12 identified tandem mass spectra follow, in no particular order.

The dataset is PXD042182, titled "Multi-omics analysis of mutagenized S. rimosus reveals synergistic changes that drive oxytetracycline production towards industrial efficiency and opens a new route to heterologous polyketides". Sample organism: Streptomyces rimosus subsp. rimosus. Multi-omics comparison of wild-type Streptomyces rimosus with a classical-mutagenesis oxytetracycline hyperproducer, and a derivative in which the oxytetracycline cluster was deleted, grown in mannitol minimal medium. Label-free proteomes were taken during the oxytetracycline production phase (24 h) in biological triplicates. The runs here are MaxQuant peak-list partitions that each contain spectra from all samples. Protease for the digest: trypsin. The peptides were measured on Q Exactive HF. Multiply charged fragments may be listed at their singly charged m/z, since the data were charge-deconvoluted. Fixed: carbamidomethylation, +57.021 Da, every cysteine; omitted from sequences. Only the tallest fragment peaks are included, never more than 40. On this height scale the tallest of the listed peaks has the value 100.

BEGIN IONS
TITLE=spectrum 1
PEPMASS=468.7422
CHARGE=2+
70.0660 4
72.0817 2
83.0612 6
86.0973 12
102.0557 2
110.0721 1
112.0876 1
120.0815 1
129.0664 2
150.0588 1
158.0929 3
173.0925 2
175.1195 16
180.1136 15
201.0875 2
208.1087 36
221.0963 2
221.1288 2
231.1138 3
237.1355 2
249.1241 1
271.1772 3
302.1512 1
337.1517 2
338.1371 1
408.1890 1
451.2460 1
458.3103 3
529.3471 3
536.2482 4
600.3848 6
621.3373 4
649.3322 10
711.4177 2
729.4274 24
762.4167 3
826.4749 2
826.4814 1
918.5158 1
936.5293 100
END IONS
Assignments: 175.1195: y1; 201.0875: b2; 158.0929: y1-NH3; 173.0925: a2; 72.0817: immonium V; 86.0973: immonium L/I; 102.0557: immonium E; 112.0876: immonium R-NH3
Best candidate: AEVLGEYR
Match probability: 90%

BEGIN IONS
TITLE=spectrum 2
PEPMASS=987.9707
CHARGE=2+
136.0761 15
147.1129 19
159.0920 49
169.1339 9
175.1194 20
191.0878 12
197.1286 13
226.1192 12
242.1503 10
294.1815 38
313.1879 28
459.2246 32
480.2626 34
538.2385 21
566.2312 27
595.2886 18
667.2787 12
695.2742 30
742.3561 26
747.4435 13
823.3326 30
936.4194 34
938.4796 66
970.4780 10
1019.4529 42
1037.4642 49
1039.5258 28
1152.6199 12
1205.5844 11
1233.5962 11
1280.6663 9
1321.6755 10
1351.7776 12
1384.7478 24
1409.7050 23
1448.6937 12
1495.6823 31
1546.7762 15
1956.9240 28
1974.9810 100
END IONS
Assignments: 147.1129: y1; 294.1815: y2; 480.2626: y3; 595.2886: y4; 742.3561: y5; 938.4796: y7; 1039.5258: y8; 1152.6199: y9; 1280.6663: y10; 1409.7050: y11; 1546.7762: y12; 566.2312: b6; 695.2742: b7; 823.3326: b8; 936.4194: b9; 1037.4642: b10; 1233.5962: b12; 1495.6823: b14; 1019.4529: b10-H2O; 538.2385: a6; 667.2787: a7; 1205.5844: a12; 169.1339: int PV-CO; 197.1286: int PV; 242.1503: int QL; 459.2246: int PVFD; 159.0920: immonium W
Best candidate: AANDGHEQLTPVFDWFK
Match probability: 99%

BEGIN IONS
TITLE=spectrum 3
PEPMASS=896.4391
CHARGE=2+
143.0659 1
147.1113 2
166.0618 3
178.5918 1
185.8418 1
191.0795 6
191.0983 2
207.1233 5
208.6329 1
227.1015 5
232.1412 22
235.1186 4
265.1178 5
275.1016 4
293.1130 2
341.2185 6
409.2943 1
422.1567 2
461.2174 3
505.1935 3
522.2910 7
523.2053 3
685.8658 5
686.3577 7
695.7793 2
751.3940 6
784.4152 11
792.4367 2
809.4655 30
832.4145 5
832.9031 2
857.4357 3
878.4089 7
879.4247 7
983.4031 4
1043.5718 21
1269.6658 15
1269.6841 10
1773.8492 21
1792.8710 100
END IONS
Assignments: 147.1113: y1; 341.2185: y3; 809.4655: y8; 1043.5718: y10; 522.2910: y10 2+; 1269.6658: y12; 685.8658: y13 2+; 293.1130: b2; 422.1567: b3; 523.2053: b4; 983.4031: b8; 792.4367: y8-NH3; 275.1016: b2-H2O; 505.1935: b4-H2O; 265.1178: a2; 461.2174: int PEPH
Best candidate: EYETPEPHPSGARPPK
Match probability: 90%

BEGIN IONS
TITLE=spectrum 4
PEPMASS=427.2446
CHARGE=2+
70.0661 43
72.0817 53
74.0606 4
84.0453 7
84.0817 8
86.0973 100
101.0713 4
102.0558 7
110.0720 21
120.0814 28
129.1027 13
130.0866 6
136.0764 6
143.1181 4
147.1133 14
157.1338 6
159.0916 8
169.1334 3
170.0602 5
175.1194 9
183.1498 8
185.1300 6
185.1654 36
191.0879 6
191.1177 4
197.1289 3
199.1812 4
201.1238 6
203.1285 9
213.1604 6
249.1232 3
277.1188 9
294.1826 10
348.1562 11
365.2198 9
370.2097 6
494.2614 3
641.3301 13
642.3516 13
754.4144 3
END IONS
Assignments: 147.1133: y1; 294.1826: y2; 365.2198: y3; 494.2614: y4; 641.3301: y5; 754.4144: y6; 213.1604: b2; 129.1027: y1-H2O; 130.0866: y1-NH3; 185.1654: a2; 249.1232: int FE-CO; 277.1188: int FE; 348.1562: int FEA; 72.0817: immonium V; 84.0453: immonium E-H2O; 84.0817: immonium K-NH3; 86.0973: immonium L/I; 102.0558: immonium E; 120.0814: immonium F
Best candidate: VIFEAFK
Match probability: 99%

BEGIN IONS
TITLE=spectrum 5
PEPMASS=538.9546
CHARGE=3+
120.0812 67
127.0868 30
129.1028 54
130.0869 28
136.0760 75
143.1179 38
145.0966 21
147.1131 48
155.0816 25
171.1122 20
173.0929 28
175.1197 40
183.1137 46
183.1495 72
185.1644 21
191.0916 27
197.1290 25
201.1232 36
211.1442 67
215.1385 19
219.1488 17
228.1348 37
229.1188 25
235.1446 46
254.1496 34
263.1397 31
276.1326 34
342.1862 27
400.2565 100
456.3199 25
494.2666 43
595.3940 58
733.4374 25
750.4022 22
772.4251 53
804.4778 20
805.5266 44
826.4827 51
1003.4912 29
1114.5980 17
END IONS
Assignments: 147.1131: y1; 456.3199: y4; 772.4251: y7; 215.1385: b2; 129.1028: y1-H2O; 130.0869: y1-NH3; 197.1290: b2-H2O; 254.1496: b3-H2O
Best candidate: ITGESELLDSNPVLK
Match probability: 90%

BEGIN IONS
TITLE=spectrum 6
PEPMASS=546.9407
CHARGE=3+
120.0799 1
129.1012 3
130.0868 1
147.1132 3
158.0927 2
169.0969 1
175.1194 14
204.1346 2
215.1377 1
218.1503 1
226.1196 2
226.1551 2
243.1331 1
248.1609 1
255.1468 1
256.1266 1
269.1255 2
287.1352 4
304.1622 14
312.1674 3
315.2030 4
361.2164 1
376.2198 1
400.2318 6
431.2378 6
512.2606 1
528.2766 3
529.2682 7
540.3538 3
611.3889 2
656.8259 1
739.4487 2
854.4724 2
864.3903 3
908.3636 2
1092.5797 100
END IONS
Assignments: 147.1132: y1; 218.1503: y2; 315.2030: y3; 540.3538: y5; 611.3889: y6; 739.4487: y8; 854.4724: y9; 656.8259: y15 2+; 256.1266: b3; 129.1012: y1-H2O; 130.0868: y1-NH3
Best candidate: TGPAAGGDSADGAAPKPAK
Match probability: 90%

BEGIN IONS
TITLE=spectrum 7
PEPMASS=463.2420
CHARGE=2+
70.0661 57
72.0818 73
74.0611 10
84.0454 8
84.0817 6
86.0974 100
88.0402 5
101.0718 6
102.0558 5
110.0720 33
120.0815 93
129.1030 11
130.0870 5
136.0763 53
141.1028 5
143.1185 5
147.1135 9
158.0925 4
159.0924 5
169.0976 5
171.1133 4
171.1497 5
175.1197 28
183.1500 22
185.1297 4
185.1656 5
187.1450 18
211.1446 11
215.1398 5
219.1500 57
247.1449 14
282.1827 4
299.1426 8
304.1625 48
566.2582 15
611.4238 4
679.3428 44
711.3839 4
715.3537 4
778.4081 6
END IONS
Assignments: 175.1197: y1; 304.1625: y2; 566.2582: y4; 679.3428: y5; 778.4081: y6; 247.1449: b2; 158.0925: y1-NH3; 219.1500: a2; 72.0818: immonium V; 84.0454: immonium E-H2O; 86.0974: immonium L/I; 88.0402: immonium D; 102.0558: immonium E; 120.0815: immonium F
Best candidate: FVLFDER
Match probability: 99%

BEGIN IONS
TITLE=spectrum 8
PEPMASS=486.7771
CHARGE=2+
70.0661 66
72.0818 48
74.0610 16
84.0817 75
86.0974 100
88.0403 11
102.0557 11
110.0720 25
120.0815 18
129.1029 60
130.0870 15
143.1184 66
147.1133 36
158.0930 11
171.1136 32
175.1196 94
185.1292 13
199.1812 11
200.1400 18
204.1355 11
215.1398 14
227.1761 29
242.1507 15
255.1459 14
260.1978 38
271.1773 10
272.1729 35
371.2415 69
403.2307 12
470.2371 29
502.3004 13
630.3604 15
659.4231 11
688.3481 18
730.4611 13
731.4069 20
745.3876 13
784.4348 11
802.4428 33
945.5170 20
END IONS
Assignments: 175.1196: y1; 403.2307: y3; 502.3004: y4; 630.3604: y5; 731.4069: y6; 802.4428: y7; 171.1136: b2; 242.1507: b3; 158.0930: y1-NH3; 784.4348: y7-H2O; 143.1184: a2; 185.1292: int IA; 72.0818: immonium V; 74.0610: immonium T; 86.0974: immonium L/I; 102.0557: immonium E
Best candidate: GIATQVVER
Match probability: 99%

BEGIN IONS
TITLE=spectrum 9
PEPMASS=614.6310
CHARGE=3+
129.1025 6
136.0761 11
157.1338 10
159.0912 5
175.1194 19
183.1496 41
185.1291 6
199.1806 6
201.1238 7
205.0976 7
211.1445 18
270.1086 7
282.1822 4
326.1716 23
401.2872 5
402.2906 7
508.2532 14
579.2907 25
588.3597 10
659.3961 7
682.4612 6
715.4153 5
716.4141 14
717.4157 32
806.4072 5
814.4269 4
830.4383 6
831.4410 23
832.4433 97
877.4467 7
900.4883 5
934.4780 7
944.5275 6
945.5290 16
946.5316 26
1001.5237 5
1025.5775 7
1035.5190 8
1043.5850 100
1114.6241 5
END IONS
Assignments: 175.1194: y1; 508.2532: y4; 579.2907: y5; 877.4467: y8; 934.4780: y9; 1035.5190: y10; 205.0976: b2; 136.0761: immonium Y
Best candidate: FGAPGDYVTGANIAGFER
Match probability: 90%

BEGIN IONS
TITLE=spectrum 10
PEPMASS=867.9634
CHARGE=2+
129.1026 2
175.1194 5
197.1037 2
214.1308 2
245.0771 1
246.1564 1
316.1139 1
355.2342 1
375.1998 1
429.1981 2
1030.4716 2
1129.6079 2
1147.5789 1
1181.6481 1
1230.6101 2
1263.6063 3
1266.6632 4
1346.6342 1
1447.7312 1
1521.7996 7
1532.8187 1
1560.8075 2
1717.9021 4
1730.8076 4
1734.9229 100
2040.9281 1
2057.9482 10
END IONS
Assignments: 175.1194: y1; 1181.6481: y10; 1521.7996: y13; 214.1308: b2; 1263.6063: b11; 1447.7312: b13; 1560.8075: b14; 197.1037: b2-NH3; 1532.8187: a14; 1734.9229: precursor
Best candidate: GRPGWHIECVAIALR
Match probability: 90%

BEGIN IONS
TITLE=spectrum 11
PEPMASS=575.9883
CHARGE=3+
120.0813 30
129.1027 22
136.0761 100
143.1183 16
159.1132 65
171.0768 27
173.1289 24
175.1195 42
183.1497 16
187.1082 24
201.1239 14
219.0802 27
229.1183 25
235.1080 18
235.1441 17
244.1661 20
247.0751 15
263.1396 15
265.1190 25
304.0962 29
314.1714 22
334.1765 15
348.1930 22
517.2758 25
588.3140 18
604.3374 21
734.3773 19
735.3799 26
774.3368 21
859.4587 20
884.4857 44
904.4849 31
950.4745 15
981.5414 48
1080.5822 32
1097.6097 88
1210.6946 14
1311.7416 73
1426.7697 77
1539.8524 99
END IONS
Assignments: 175.1195: y1; 1097.6097: y10; 1210.6946: y11; 1311.7416: y12; 1426.7697: y13; 1539.8524: y14; 187.1082: b2; 1080.5822: y10-NH3; 159.1132: a2; 201.1239: int ID-CO; 229.1183: int ID
Best candidate: SVIDTIPTGRPVSVER
Match probability: 90%

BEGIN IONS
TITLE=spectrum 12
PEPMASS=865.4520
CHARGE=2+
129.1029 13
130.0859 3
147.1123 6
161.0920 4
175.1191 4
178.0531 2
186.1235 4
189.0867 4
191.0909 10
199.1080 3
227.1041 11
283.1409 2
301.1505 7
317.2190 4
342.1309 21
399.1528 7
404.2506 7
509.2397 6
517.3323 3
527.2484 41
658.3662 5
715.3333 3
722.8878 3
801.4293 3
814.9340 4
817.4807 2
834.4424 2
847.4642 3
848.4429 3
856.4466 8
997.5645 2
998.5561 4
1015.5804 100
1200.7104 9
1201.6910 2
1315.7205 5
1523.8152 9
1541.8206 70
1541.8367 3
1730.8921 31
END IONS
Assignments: 147.1123: y1; 317.2190: y3; 404.2506: y4; 517.3323: y5; 817.4807: y8; 1015.5804: y10; 1200.7104: y12; 1315.7205: y13; 658.3662: y13 2+; 722.8878: y14 2+; 1541.8206: y15; 814.9340: y16 2+; 189.0867: b2; 715.3333: b7; 129.1029: y1-H2O; 130.0859: y1-NH3; 997.5645: y10-H2O; 998.5561: y10-NH3; 1523.8152: y15-H2O; 161.0920: a2; 856.4466: precursor-H2O 2+; 186.1235: int GK; 199.1080: int PT; 227.1041: int PE; 301.1505: int DGK; 342.1309: int PED; 399.1528: int PEDG; 527.2484: int PEDGK
Best candidate: TSPEDGKPTAQTLSGLK
Match probability: 99%